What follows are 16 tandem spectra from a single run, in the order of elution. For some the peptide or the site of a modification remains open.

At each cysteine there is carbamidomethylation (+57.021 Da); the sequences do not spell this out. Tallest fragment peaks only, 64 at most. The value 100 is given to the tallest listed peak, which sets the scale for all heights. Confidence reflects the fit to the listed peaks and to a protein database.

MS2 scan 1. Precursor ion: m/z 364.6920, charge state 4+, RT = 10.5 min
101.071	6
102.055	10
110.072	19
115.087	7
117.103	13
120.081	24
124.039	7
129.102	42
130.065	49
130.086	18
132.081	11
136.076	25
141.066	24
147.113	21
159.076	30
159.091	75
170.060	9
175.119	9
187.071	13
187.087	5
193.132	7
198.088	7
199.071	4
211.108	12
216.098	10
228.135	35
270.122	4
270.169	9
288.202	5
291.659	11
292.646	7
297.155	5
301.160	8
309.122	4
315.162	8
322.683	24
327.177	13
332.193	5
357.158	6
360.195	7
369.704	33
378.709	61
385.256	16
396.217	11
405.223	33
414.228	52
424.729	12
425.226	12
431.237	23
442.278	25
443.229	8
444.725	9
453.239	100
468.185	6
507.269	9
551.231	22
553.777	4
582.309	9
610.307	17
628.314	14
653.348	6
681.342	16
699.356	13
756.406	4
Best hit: VQSQWASTR(me)GGHK (99%)
Annotated peaks: 159.091 (immonium W), 378.709 (y7(2+)), 414.228 (y8(2+)), 129.102 (y1-H2O), 228.135 (b2), 369.704 (y7-H2O(2+)), 405.223 (y8-H2O(2+)), 147.113 (y1), 110.072 (immonium H), 130.086 (y1-NH3), 211.108 (b2-NH3), 507.269 (y9(2+)), 315.162 (b3), 443.229 (b4), 360.195 (parent-H2O(4+)), 101.071 (immonium Q), 297.155 (b3-H2O), 756.406 (y7)

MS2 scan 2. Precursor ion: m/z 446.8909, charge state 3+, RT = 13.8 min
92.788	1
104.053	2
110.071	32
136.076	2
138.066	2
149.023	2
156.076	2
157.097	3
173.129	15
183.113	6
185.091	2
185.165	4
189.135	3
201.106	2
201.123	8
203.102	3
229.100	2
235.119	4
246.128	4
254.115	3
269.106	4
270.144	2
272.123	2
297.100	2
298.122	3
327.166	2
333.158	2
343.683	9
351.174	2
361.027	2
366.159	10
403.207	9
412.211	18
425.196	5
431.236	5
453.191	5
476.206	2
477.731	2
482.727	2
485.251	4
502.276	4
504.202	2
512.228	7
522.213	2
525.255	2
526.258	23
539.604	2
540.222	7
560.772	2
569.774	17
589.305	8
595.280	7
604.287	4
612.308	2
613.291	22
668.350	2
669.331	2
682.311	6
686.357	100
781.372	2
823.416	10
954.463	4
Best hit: ISSPMHPSAGGQR(me) (99%)
Annotated peaks: 686.357 (y7), 110.071 (immonium H), 526.258 (y10(2+)), 613.291 (y12(2+)), 412.211 (y8(2+)), 569.774 (y11(2+)), 173.129 (a2), 366.159 (int(PMH)), 823.416 (y8), 343.683 (y7(2+)), 403.207 (y8-H2O(2+)), 589.305 (y6), 201.123 (b2), 183.113 (b2-H2O), 453.191 (int(SPMH)), 431.236 (y4), 235.119 (int(HP)), 269.106 (int(MH)), 485.251 (y5-NH3), 502.276 (y5), 604.287 (y12-H2O(2+)), 954.463 (y9), 157.097 (int(SP-CO)), 189.135 (y1), 254.115 (int(SSP-H2O)), 185.091 (int(SP)), 351.174 (y10(3+)), 560.772 (y11-H2O(2+)), 104.053 (immonium M), 270.144 (b3-H2O), 668.350 (y7-H2O), 669.331 (y7-NH3), 229.100 (int(PM)), 477.731 (y9(2+)), 272.123 (int(SSP)), 201.106 (int(PM-CO))

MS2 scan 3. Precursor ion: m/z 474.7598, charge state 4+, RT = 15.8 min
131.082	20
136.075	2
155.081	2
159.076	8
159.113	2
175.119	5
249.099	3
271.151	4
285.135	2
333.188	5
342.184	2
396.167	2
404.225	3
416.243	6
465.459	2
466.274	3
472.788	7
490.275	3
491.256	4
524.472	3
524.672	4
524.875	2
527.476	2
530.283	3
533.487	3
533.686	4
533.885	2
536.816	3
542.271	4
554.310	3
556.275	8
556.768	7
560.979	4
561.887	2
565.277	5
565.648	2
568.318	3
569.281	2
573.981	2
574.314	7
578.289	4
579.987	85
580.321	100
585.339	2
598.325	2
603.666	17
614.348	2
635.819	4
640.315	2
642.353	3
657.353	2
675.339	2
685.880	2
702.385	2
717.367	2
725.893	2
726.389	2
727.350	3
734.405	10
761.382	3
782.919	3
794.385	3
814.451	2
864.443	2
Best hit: SAGGRPGSGPQLGTGR(me)GTLR (98%)
Annotated peaks: 580.321 (y18(3+) M+1), 579.987 (y18(3+)), 131.082 (a2), 603.666 (y19(3+)), 734.405 (y15(2+)), 159.076 (b2), 472.788 (y9(2+)), 416.243 (y8(2+)), 175.119 (y1), 565.277 (b7-H2O), 271.151 (int(GGR)), 560.979 (y17(3+)), 536.816 (y10(2+)), 727.350 (b9), 717.367 (b16-NH3(2+)), 814.451 (y8-NH3), 685.880 (y14(2+)), 155.081 (int(PG)), 585.339 (y11(2+))

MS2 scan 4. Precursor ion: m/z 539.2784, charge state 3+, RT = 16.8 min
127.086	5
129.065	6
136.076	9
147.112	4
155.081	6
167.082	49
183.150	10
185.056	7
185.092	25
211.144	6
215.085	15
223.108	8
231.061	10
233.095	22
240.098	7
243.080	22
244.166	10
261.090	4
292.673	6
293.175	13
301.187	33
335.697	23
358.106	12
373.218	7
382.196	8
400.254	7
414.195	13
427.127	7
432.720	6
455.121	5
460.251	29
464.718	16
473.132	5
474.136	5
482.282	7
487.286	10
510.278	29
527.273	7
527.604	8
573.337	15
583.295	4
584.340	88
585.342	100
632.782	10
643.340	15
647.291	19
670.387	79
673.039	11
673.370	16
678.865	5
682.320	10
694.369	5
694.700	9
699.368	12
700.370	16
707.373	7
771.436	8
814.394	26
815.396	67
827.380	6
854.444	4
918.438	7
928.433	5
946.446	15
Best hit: M(ox)GSR(me)AGGPTTPLSPTR (90%)
Annotated peaks: 670.387 (y6), 460.251 (y4), 335.697 (y6(2+)), 647.291 (b7), 464.718 (b10-H2O(2+)), 946.446 (b10), 573.337 (y5), 414.195 (b9-H2O(2+)), 771.436 (y7), 373.218 (y3), 827.380 (b9-H2O), 928.433 (b10-H2O), 583.295 (b7-CH4SO)
Another precursor seems to contribute: EMDDPSVGPK (2+, m/z 537.74): 147.112 (y1), 244.166 (y2), 261.090 (b2), 301.187 (y3), 400.254 (y4), 487.286 (y5), 584.340 (y6), 699.368 (y7), 814.394 (y8)

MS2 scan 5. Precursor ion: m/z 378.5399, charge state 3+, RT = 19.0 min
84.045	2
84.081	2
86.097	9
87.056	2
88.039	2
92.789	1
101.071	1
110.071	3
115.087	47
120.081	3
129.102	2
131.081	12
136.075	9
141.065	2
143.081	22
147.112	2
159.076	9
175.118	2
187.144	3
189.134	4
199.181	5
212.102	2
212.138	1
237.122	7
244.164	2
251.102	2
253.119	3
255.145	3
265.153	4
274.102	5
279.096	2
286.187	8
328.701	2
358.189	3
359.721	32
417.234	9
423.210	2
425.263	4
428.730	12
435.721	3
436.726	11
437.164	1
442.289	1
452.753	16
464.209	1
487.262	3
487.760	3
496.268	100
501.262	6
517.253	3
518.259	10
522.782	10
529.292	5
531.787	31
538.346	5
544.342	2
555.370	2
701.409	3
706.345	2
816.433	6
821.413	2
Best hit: AASADYLR(me)PR (60%); AASADYLRPR(me) (35%)
The site of the modification is ambiguous.
Annotated peaks, taking the likeliest candidate: 496.268 (y8(2+)), 115.087 (a2), 359.721 (y5(2+)), 531.787 (y9(2+)), 143.081 (b2), 452.753 (y7(2+)), 131.081 (int(AS-CO)), 522.782 (y9-H2O(2+)), 159.076 (int(AS)), 86.097 (immonium L/I), 136.075 (immonium Y), 417.234 (y6(2+)), 816.433 (y6-NH3), 538.346 (y4-NH3), 274.102 (int(SAD)), 425.263 (y3-NH3), 701.409 (y5-NH3), 255.145 (y2-NH3), 487.760 (y8-NH3(2+)), 487.262 (y8-H2O(2+)), 212.102 (b3-H2O), 175.118 (y1), 251.102 (int(DY-CO)), 88.039 (immonium D), 141.065 (int(AS-H2O)), 423.210 (b8-NH3(2+)), 279.096 (int(DY)), 555.370 (y4), 437.164 (int(SADY)), 442.289 (y3)

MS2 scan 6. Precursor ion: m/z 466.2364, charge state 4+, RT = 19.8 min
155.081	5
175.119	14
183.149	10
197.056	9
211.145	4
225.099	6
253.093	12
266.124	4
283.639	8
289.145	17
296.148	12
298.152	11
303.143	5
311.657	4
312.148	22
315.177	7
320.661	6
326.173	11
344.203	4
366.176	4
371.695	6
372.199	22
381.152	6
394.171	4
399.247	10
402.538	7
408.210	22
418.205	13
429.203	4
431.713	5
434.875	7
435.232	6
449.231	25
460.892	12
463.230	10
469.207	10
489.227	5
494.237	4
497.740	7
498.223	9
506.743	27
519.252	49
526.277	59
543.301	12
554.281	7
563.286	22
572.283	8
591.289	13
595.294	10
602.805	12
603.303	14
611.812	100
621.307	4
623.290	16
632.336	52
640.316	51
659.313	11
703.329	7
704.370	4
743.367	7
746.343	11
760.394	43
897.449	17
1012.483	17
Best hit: GSR(me)GPGNPLDHQITNER (99%)
Annotated peaks: 611.812 (y10(2+)), 526.277 (b6), 632.336 (y5), 640.316 (b7), 519.252 (y4), 760.394 (y6), 506.743 (y8(2+)), 449.231 (y7(2+)), 408.210 (y10(3+)), 563.286 (y9(2+)), 372.199 (b4), 312.148 (b7-NH3(2+)), 897.449 (y7), 1012.483 (y8), 623.290 (b7-NH3), 175.119 (y1), 603.303 (y10-NH3(2+)), 418.205 (y3), 591.289 (int(PLDHQ)), 253.093 (int(DH)), 602.805 (y10-H2O(2+)), 298.152 (b3-NH3), 326.173 (int(PLD)), 183.149 (int(PL-CO)), 463.230 (int(PLDH)), 315.177 (b3), 743.367 (y6-NH3), 554.281 (y9-H2O(2+)), 497.740 (y8-H2O(2+)), 381.152 (int(DHQ)), 371.695 (y6-H2O(2+)), 225.099 (int(DH-CO)), 320.661 (b7(2+)), 155.081 (int(GP)), 704.370 (int(PLDHQI)), 211.145 (int(PL)), 494.237 (int(LDHQ)), 311.657 (b7-H2O(2+)), 344.203 (a4), 366.176 (int(LDH)), 266.124 (int(HQ))

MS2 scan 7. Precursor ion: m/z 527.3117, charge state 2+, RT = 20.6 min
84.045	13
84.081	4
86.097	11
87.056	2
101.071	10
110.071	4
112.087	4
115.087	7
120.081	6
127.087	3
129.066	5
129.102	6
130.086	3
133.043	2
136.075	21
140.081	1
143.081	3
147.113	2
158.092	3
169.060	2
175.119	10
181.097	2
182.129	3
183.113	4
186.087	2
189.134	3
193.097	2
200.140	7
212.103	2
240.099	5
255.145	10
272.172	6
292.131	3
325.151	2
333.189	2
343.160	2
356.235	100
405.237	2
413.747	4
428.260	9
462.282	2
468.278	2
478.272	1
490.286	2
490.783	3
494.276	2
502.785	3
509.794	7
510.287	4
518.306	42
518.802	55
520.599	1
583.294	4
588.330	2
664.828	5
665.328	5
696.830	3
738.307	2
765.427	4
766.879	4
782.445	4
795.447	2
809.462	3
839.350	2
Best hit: QVDIR(me)GVPR (95%)
Annotated peaks: 356.235 (y6(2+)), 518.802 (parent-NH3(2+)), 518.306 (parent-H2O(2+)), 84.045 (immonium Q-NH3), 86.097 (immonium L/I), 101.071 (a1), 255.145 (y2-NH3), 175.119 (y1), 428.260 (y4), 200.140 (a2), 272.172 (y2), 112.087 (immonium R-NH3), 782.445 (b7), 413.747 (y7(2+)), 765.427 (b7-NH3), 809.462 (y7-NH3), 158.092 (y1-NH3), 333.189 (b6-H2O(2+)), 405.237 (y7-NH3(2+)), 343.160 (b3), 325.151 (b3-H2O)

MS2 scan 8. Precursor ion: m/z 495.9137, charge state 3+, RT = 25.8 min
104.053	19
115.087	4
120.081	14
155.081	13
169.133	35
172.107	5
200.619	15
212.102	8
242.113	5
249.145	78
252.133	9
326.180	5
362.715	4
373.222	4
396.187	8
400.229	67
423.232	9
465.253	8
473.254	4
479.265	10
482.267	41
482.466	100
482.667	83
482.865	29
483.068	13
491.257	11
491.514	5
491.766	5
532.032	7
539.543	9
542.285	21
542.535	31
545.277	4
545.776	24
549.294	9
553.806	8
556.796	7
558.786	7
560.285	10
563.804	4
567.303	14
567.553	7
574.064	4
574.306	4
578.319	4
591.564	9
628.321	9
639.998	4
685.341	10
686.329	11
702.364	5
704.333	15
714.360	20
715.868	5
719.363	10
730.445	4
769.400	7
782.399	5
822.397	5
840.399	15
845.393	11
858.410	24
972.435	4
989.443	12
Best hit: SGPPGPPGGPGMPPGGR(me) (90%)
Annotated peaks: 249.145 (y5(2+)), 400.229 (y4), 545.776 (y12(2+)), 858.410 (b11), 104.053 (immonium M), 840.399 (b11-H2O), 704.333 (b9), 200.619 (y4(2+)), 989.443 (b12), 686.329 (b9-H2O), 685.341 (y7), 628.321 (y6), 252.133 (int(GPP)), 396.187 (b5), 212.102 (int(PGG)), 782.399 (y8), 172.107 (y1-NH3), 822.397 (y9-NH3), 242.113 (b3)

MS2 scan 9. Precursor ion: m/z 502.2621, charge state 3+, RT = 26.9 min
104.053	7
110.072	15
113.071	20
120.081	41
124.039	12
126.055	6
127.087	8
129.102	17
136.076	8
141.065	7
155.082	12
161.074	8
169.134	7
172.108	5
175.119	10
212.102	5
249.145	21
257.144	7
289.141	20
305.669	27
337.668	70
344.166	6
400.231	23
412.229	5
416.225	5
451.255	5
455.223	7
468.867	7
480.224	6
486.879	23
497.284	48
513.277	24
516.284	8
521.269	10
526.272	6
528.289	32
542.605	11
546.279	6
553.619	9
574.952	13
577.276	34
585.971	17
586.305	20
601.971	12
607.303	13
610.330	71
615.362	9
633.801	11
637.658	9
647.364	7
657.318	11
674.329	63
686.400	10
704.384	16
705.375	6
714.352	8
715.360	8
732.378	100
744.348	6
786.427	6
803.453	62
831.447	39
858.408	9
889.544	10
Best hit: R(me)GGVSGFGVPPASM(ox)R (90%)
Annotated peaks: 732.378 (b8), 610.330 (y6-CH4SO), 337.668 (y6(2+)), 674.329 (y6), 803.453 (a9), 120.081 (immonium F), 831.447 (b9), 577.276 (y5), 528.289 (b6), 305.669 (y6-CH4SO(2+)), 513.277 (b11(2+)), 289.141 (y5(2+)), 704.384 (a8), 657.318 (b14-NH3(2+)), 175.119 (y1), 257.144 (y5-CH4SO(2+)), 104.053 (immonium M), 480.224 (y4), 416.225 (b9(2+))

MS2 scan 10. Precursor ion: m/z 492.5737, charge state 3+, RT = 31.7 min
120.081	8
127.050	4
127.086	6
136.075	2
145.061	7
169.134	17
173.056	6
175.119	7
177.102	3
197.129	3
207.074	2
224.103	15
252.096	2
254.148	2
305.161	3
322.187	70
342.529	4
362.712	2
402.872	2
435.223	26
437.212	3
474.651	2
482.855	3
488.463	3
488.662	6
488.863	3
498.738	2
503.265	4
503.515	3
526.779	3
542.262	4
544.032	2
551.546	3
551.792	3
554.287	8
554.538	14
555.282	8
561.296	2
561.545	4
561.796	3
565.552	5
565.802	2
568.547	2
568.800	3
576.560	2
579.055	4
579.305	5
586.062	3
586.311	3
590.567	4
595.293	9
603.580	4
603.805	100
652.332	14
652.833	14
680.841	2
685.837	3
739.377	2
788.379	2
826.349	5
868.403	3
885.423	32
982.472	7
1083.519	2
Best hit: DGPPLR(me)GSNMDFR (99%)
Annotated peaks: 603.805 (y10(2+)), 322.187 (y2), 435.223 (y11(3+)), 652.833 (y11(2+) M+1), 652.332 (y11(2+)), 595.293 (y10-NH3(2+)), 120.081 (immonium F), 555.282 (y9(2+)), 145.061 (a2), 175.119 (y1), 173.056 (b2), 826.349 (y7), 437.212 (y3), 305.161 (y2-NH3), 402.872 (y10(3+)), 498.738 (y8(2+)), 680.841 (y12(2+)), 252.096 (b3-H2O)

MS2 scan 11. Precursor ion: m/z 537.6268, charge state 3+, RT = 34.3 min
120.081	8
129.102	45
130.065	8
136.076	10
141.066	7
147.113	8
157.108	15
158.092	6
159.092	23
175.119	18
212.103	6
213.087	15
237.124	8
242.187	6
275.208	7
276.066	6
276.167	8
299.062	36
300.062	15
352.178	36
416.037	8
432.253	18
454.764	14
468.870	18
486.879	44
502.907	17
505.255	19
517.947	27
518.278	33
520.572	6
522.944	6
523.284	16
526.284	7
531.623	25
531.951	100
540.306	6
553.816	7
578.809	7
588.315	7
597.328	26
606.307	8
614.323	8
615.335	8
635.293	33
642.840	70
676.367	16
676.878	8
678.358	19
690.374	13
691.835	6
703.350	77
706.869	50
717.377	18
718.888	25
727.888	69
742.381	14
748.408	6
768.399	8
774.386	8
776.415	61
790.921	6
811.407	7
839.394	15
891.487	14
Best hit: RPLR(me)GGWAPTSWGR (98%)
Annotated peaks: 531.951 (parent-NH3(3+)), 703.350 (y6), 727.888 (y13(2+)), 352.178 (y6(2+)), 597.328 (b11(2+)), 531.623 (parent-H2O(3+)), 718.888 (b13(2+)), 159.092 (immonium W), 505.255 (y4), 175.119 (y1), 157.108 (y1-H2O), 454.764 (b8(2+)), 891.487 (b8-NH3), 690.374 (b12(2+)), 774.386 (y7), 606.307 (y5), 588.315 (b11-H2O(2+)), 553.816 (b10(2+)), 158.092 (y1-NH3)

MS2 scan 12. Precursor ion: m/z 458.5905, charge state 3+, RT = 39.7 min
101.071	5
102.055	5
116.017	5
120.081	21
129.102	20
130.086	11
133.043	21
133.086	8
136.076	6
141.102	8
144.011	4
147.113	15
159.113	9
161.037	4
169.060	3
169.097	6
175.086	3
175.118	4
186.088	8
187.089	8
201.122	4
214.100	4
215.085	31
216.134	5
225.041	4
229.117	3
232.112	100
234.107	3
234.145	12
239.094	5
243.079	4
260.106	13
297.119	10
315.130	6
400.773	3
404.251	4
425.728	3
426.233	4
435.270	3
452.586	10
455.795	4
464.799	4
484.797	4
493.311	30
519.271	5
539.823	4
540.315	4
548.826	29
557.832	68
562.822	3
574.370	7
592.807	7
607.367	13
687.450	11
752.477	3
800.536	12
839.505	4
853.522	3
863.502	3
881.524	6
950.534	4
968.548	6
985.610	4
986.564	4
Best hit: CVEGQLLR(me)GLSK (99%)
Annotated peaks: 232.112 (a2), 557.832 (y10(2+)), 493.311 (y9(2+)), 548.826 (y10-H2O(2+)), 133.043 (a1), 129.102 (y1-H2O), 147.113 (y1), 260.106 (b2), 607.367 (y11(2+)), 234.145 (y2), 800.536 (y7), 130.086 (y1-NH3), 687.450 (y6), 452.586 (parent-H2O(3+)), 297.119 (int(EGQ-H2O)), 186.088 (int(GQ)), 574.370 (y5), 315.130 (int(EGQ)), 102.055 (immonium E), 101.071 (immonium Q), 216.134 (y2-H2O), 404.251 (y4), 464.799 (y8(2+)), 484.797 (y9-NH3(2+)), 201.122 (int(LS)), 455.795 (y8-H2O(2+)), 985.610 (y9), 229.117 (int(VE)), 400.773 (y7(2+))

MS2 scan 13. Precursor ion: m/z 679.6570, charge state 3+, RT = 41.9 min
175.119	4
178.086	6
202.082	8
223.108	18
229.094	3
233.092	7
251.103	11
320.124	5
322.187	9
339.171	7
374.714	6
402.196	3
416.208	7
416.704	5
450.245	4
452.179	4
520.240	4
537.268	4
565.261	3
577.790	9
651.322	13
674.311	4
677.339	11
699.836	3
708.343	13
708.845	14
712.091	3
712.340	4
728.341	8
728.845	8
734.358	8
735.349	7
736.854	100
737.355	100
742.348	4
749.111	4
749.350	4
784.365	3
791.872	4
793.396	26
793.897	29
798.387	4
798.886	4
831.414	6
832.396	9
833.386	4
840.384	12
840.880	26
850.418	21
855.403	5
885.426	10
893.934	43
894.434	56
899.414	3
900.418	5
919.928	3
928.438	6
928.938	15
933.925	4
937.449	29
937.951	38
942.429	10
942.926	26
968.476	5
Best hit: YSSNLGNFNYEQR(me)GAFR (99%)
Annotated peaks: 736.854 (y12(2+)), 737.355 (y12(2+) M+1), 894.434 (y15(2+) M+1), 893.934 (y15(2+)), 937.951 (y16(2+) M+1), 937.449 (y16(2+)), 793.897 (y13(2+) M+1), 793.396 (y13(2+)), 850.418 (y14(2+)), 223.108 (a2), 928.938 (y16-NH3(2+)), 708.845 (y11(2+) M+1), 708.343 (y11(2+)), 651.322 (y10(2+)), 251.103 (b2), 885.426 (y15-NH3(2+)), 577.790 (y9(2+)), 322.187 (y2), 728.845 (y12-NH3(2+) M+1), 202.082 (int(SN)), 728.341 (y12-NH3(2+)), 233.092 (b2-H2O), 374.714 (y6(2+)), 928.438 (y16-H2O(2+)), 320.124 (b3-H2O), 175.119 (y1), 450.245 (y4), 452.179 (b4), 537.268 (a5), 699.836 (y11-NH3(2+)), 565.261 (b5), 402.196 (int(SSNL))

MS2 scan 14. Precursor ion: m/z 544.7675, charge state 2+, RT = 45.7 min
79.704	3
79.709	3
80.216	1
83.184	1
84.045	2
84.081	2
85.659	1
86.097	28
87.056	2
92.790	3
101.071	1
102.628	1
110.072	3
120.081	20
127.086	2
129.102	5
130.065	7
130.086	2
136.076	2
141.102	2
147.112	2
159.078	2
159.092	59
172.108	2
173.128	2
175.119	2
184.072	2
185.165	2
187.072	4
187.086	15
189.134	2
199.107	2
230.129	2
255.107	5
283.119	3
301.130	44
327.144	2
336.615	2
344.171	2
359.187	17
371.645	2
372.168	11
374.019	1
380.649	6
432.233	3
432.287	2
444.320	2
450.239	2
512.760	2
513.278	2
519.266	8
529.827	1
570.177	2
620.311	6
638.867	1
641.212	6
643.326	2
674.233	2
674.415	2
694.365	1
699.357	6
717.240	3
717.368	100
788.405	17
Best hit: GGWAPTSWGR(me) (99%)
Annotated peaks: 717.368 (y6), 159.092 (immonium W), 301.130 (b3), 359.187 (y6(2+)), 788.405 (y7), 372.168 (b4), 519.266 (y4), 620.311 (y5), 699.357 (y6-H2O), 432.233 (y3), 283.119 (b3-H2O), 172.108 (y1-NH3), 344.171 (a4), 189.134 (y1), 87.056 (a2), 199.107 (int(PT))

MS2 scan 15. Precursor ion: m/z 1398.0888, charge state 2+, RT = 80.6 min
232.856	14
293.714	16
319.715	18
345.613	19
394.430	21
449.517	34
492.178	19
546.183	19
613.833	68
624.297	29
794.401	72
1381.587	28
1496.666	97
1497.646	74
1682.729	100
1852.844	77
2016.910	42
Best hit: WDEDSFYGLWDTNDEQGLNSEFK (90%)
Annotated peaks: 1682.729 (y14), 1496.666 (y13), 1852.844 (y16), 794.401 (y7), 624.297 (y5), 546.183 (b4)

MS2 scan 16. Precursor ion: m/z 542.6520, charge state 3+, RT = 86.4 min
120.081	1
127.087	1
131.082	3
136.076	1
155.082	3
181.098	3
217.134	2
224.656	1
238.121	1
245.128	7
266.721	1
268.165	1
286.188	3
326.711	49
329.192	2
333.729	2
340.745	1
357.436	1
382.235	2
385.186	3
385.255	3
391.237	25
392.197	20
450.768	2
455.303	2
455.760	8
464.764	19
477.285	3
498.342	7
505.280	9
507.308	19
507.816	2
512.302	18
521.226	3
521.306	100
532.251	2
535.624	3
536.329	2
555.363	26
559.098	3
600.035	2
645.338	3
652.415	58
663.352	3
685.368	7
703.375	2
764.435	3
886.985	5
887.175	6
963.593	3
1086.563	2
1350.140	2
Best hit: SAPFFIPTIPGLVPR(me) (90%)
Annotated peaks: 652.415 (y6), 326.711 (y6(2+)), 555.363 (y5), 392.197 (int(PFF)), 505.280 (int(PFFI)), 498.342 (y4), 385.255 (y3), 286.188 (y2), 385.186 (b4-H2O), 963.593 (y9), 645.338 (b6-H2O), 663.352 (b6), 131.082 (a2), 532.251 (b5-H2O), 268.165 (int(IPG)), 238.121 (b3-H2O), 120.081 (immonium F)

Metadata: The sample is from Homo sapiens. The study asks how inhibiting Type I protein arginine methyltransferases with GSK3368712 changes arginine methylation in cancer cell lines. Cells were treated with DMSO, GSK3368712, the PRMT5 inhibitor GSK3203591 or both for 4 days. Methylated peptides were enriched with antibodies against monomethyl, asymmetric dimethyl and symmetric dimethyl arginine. The digesting enzyme was trypsin. Precursor fragmentation: HCD.